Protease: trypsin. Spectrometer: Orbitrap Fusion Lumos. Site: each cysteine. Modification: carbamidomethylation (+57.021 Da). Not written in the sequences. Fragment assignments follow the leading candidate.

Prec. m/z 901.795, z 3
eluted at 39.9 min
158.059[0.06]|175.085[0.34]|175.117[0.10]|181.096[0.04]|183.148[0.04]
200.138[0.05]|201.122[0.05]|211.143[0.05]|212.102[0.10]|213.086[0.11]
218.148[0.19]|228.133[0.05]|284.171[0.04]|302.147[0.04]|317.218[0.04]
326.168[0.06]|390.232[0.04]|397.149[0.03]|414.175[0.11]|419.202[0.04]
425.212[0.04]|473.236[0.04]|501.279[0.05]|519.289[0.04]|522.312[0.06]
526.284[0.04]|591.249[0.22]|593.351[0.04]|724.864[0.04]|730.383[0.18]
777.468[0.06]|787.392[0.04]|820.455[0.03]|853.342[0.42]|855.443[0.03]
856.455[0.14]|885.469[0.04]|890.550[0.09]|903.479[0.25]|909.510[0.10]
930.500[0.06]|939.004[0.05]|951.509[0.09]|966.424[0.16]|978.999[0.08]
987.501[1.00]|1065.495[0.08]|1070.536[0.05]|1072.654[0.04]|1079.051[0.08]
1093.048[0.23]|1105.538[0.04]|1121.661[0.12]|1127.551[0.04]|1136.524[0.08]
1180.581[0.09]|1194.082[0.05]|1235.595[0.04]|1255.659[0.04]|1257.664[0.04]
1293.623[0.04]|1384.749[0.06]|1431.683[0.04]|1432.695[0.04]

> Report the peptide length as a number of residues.
Its length is 24 residues.

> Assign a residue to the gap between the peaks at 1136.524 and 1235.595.
The residue matching the gap of 99.071 is valine (V), residue mass 99.068.

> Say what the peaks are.
y2 +AK = 218.148, y3 +V = 317.218, y4 +W[+15.9949] = 519.289, y6 +PN = 730.383, y11 = 1255.659, b3 +FDR = 419.202, b5 +GD = 591.249, b7 +FD = 853.342, b8 +L = 966.424, b9 +V = 1065.495, b10 +A = 1136.524, b11 +V = 1235.595, b13^2 +GR = 724.864, b18^2 = 987.501, b20^2 +PN = 1093.048, b21^2 +W[+15.9949] = 1194.082, y2-18 = 200.138, y2-17 = 201.122, y4-18 = 501.279, b13-17 = 1431.683, int. PL-28 = 183.148, int. PL = 211.143, int. PN = 212.102, int. DP = 213.086, int. AVG = 228.133, int. W[+15.9949]V = 302.147, int. PNW[+15.9949] = 414.175, int. PLLSD = 526.284, b13-17 isotope = 1432.695

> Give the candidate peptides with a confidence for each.
FDRGDFDLVAVGRPLLSDPNW[+15.9949]VAK
Assignment confidence: 90%

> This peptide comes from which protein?
Predicted NADH:flavin oxidoreductase/NADH oxidase (Fjoh_3385, A5FEG6), residues 322 to 345.

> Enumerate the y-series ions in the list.
y2, y3, y4, y6 and y11.

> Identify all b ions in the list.
b3, b5, b7, b8, b9, b10, b11, b13, b18, b20 and b21.